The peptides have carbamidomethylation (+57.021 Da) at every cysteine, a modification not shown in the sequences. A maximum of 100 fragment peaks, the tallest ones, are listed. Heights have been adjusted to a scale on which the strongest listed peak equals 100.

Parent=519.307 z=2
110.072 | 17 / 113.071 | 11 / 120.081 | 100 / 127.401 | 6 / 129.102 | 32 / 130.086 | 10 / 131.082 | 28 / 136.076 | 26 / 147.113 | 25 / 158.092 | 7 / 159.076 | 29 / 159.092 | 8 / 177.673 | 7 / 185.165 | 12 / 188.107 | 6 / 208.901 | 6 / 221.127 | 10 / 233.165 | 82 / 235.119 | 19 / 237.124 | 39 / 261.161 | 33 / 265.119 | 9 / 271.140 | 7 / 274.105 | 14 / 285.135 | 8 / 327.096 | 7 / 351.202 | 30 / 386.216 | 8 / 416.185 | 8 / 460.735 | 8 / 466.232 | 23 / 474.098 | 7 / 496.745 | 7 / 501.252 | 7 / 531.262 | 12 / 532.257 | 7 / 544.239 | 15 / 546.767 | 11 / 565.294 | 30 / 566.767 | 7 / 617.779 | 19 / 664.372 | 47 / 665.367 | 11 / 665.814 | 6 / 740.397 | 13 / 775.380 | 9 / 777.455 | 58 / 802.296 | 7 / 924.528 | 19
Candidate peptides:
#1 LFIVVDGFK (99%)
Intensity explained: 53% | Cleavages seen: 7 of 8 | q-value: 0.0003 | Order taken from the database: G7-F8
Fragment matches: 120.081 [imm F], 129.102 [y1-H2O], 130.086 [y1-NH3], 147.113 [y1], 233.165 [a2], 261.161 [b2], 351.202 [y3], 466.232 [y4], 565.294 [y5], 664.372 [y6], 777.455 [y7], 924.528 [y8]

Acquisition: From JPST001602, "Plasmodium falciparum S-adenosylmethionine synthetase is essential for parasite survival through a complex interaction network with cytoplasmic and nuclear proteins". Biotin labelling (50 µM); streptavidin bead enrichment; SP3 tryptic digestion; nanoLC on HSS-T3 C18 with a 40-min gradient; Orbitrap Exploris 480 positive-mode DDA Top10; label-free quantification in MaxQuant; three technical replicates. Sample details: organism: Plasmodium falciparum; strain: NF54; extract: streptavidin pull-down of biotinylated proteins; method: nanoLC-MS/MS Orbitrap Exploris 480 DDA positive mode. Peptides were produced with trypsin as the protease. Ion dissociation was performed by HCD.